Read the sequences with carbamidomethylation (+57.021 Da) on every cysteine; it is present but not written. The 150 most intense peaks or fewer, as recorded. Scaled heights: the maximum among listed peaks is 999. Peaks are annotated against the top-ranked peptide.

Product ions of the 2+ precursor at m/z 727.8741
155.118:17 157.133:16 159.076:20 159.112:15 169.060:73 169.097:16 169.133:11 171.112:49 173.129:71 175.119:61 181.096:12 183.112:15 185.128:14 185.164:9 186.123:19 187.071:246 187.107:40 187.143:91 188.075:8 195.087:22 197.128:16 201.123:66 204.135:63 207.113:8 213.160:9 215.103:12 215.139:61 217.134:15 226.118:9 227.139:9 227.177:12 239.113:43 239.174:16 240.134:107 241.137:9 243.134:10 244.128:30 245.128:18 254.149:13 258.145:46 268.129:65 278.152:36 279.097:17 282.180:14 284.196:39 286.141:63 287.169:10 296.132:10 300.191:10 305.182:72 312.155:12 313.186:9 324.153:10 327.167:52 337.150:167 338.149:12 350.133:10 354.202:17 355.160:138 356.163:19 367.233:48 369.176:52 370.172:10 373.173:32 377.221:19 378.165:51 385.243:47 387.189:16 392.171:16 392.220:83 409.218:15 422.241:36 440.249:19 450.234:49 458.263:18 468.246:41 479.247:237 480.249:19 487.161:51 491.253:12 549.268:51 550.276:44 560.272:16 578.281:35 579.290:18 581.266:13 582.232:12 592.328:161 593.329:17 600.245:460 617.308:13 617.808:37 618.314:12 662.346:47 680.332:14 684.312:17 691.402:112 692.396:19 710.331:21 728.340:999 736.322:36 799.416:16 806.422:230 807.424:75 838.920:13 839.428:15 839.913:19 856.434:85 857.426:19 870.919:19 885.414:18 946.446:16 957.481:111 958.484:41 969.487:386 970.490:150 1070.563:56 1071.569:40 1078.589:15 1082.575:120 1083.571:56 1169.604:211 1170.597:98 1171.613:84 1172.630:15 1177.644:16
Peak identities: no ion series assigned
Interpretation: no peptide assigned
Precursor neutral mass: 1453.734 Da

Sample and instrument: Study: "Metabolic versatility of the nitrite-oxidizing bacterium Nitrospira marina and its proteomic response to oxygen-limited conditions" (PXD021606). The analysed material came from Nitrospira marina Nb-295. Conditions of this sample: strain: Nb-295; material: cells. The proteins underwent trypsin digestion. MS used: Q Exactive.